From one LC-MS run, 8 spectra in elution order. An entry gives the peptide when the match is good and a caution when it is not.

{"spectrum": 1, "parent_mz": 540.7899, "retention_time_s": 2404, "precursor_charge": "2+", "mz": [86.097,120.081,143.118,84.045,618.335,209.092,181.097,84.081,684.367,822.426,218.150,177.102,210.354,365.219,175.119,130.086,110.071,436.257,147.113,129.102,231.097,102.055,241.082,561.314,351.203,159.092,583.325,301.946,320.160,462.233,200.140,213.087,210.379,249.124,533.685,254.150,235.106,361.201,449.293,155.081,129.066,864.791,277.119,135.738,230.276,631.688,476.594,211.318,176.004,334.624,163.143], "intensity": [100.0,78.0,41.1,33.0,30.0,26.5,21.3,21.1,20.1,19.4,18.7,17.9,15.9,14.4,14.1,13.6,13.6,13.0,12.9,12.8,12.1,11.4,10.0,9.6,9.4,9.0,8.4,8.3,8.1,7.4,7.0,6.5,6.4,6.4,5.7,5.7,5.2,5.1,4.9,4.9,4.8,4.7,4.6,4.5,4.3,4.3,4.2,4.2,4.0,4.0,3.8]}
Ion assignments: {"y1": 147.113, "y2": 218.150, "y3": 365.219, "y4": 436.257, "y5": 583.325, "y6": 684.367, "y1-H2O": 129.102, "y1-NH3": 130.086, "y2-H2O": 200.140, "b2-H2O": 209.092, "a1": 102.055, "int. PG": 155.081, "int. TF": 249.124, "int. TFA": 320.160, "Imm-E-H2O": 84.045, "Imm-K-NH3": 84.081, "Imm-L/I": 86.097, "Imm-F": 120.081}
Ranked matches:
1. EPGLTFAFAK, probability 98%
Theoretical neutral mass: 1079.5651 Da
Explained intensity: 56%

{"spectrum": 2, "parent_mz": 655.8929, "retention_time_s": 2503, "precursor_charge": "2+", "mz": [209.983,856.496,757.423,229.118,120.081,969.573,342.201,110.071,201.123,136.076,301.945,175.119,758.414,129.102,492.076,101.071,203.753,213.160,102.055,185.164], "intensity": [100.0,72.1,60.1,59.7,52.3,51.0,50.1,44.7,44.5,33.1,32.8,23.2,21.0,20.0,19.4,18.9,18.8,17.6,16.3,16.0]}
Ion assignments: {"y1": 175.119, "y7": 757.423, "y8": 856.496, "y9": 969.573, "b2": 229.118, "b3": 342.201, "a2": 201.123, "int. IV-CO": 185.164, "int. IV": 213.160}
Ranked matches:
1. IDIIVNNAGILR, probability 90%
Theoretical neutral mass: 1309.7718 Da
Explained intensity: 51%

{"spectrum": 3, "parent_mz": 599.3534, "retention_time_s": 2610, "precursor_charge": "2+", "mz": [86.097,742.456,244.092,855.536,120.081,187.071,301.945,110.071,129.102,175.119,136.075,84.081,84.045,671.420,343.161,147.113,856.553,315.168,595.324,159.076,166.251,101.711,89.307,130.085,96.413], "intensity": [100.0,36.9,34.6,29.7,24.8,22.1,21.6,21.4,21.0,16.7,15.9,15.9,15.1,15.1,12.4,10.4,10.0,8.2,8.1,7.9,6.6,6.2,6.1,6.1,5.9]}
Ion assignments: {"y1": 175.119, "y6": 671.420, "y7": 742.456, "y8": 855.536, "b2": 187.071, "b3": 244.092, "b4": 343.161, "a2": 159.076, "a4": 315.168, "Imm-L/I": 86.097}
Ranked matches:
1. DAGVIAGINVLR, probability 50%
2. DAGVIAGLNVIR, probability 25%
3. DAGVIAGLNVLR, probability 25%

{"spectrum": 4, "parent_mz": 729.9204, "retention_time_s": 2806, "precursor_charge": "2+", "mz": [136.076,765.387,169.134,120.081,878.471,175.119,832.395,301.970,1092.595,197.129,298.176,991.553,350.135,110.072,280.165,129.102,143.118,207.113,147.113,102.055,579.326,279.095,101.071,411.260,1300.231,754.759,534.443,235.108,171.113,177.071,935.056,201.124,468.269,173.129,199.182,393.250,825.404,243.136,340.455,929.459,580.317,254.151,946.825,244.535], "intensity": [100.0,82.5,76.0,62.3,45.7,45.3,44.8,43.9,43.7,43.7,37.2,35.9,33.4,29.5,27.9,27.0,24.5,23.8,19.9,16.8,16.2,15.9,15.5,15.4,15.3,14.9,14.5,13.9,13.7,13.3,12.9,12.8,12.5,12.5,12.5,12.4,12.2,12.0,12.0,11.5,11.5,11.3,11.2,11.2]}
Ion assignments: {"y1": 175.119, "y5": 579.326, "y7": 765.387, "y8": 878.471, "y9": 991.553, "y10": 1092.595, "b2": 171.113, "a2": 143.118, "int. PVT-H2O": 280.165, "int. PVT": 298.176, "int. IPVT": 411.260, "Imm-E": 102.055, "Imm-Y": 136.076}
Ranked matches:
1. GIPVTLIGEAVYAR, probability 99%
Theoretical neutral mass: 1457.8242 Da
Explained intensity: 43%

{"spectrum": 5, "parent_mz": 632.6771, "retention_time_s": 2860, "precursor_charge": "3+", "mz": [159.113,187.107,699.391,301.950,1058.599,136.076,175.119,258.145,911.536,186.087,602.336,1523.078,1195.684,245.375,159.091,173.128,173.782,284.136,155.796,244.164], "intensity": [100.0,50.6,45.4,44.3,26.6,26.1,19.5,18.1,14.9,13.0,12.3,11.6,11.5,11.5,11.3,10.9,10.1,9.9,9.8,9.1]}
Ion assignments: {"y1": 175.119, "y4": 602.336, "y5": 699.391, "y7": 911.536, "y8": 1058.599, "y9": 1195.684, "b2": 187.107, "b3": 258.145, "a2": 159.113, "int. PW": 284.136, "Imm-W": 159.091}
Ranked matches:
1. SVAVGEGTHFLVPWLQR, probability 99%
Theoretical neutral mass: 1895.0054 Da
Explained intensity: 69%
Protein's organism: Rhizopus oryzae

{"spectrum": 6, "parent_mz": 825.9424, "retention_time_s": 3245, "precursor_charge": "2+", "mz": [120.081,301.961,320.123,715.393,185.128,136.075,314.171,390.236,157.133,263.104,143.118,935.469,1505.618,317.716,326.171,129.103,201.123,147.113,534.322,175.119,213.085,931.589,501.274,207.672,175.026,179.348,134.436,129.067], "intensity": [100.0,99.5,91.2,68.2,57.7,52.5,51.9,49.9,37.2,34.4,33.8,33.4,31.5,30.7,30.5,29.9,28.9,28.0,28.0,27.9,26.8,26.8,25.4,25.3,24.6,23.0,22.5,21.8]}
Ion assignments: {"y1": 147.113, "y4": 390.236, "y7": 715.393, "y9": 935.469, "b2": 263.104, "b3": 320.123, "y1-H2O": 129.103, "int. IS": 201.123, "int. PD": 213.085, "int. PDI": 326.171, "Imm-F": 120.081, "Imm-Y": 136.075}
Ranked matches:
1. FDGILGLGYPDISVGK, probability 90%
Theoretical neutral mass: 1649.8665 Da
Explained intensity: 50%

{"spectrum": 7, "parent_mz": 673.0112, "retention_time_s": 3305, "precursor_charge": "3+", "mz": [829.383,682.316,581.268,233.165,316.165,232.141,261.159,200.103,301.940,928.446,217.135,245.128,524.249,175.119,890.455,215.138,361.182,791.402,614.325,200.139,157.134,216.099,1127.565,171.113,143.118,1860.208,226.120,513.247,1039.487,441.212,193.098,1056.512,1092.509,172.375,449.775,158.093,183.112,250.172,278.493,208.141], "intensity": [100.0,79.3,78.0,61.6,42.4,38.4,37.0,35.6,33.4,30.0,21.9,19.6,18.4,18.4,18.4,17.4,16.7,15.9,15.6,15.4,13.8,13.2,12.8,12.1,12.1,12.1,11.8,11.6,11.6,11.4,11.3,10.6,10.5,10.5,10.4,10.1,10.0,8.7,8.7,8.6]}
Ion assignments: {"y1": 175.119, "y2": 232.141, "y3": 361.182, "y4": 524.249, "y5": 581.268, "y6": 682.316, "y7": 829.383, "y8": 928.446, "y9": 1056.512, "b2": 261.159, "b7": 791.402, "y1-NH3": 158.093, "y9-NH3": 1039.487, "a2": 233.165, "int. AV-CO": 143.118, "int. AV": 171.113, "int. AQ": 200.103, "int. SQ": 216.099, "int. PF-CO": 217.135, "int. QP": 226.120, "int. PF": 245.128, "int. PFA": 316.165}
Ranked matches:
1. FLSQPFAVAQVFTGYEGR, probability 99%
Theoretical neutral mass: 2016.0105 Da
Explained intensity: 74%

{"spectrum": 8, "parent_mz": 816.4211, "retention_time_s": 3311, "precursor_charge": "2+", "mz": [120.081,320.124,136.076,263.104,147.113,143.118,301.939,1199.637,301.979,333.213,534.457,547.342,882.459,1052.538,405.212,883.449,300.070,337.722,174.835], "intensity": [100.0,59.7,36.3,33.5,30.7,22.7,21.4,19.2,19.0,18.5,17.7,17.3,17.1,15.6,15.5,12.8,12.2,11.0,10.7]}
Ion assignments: {"y1": 147.113, "y3": 333.213, "y5": 547.342, "y8": 882.459, "y11": 1199.637, "b2": 263.104, "b3": 320.124, "Imm-F": 120.081, "Imm-Y": 136.076}
Ranked matches:
1. FDGIFGLGYDTISVK, probability 95%
Theoretical neutral mass: 1630.8243 Da
Explained intensity: 68%

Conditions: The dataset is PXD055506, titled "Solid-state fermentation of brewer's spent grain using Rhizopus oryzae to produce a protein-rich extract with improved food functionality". Species listed for the study: Hordeum vulgare and Rhizopus arrhizus. Brewer's spent grain, a brewing side stream, was fermented in solid state with the edible fungus Rhizopus oryzae to make a protein-rich extract for food use. Proteomics characterised the protein composition of raw and fermented spent grain and of protein extracts made from fermented and non-fermented grain, including different fermentation times. Proteins extracted in iST PreOmics Lyse buffer with focused ultrasonication, digested with the iST PreOmics kit; LC-MS/MS on a Q Exactive HF. Sample conditions: treatment: solid-state fermentation with Rhizopus oryzae. Proteins were cut into peptides with trypsin. MS/MS on Q Exactive HF, fragmentation by HCD.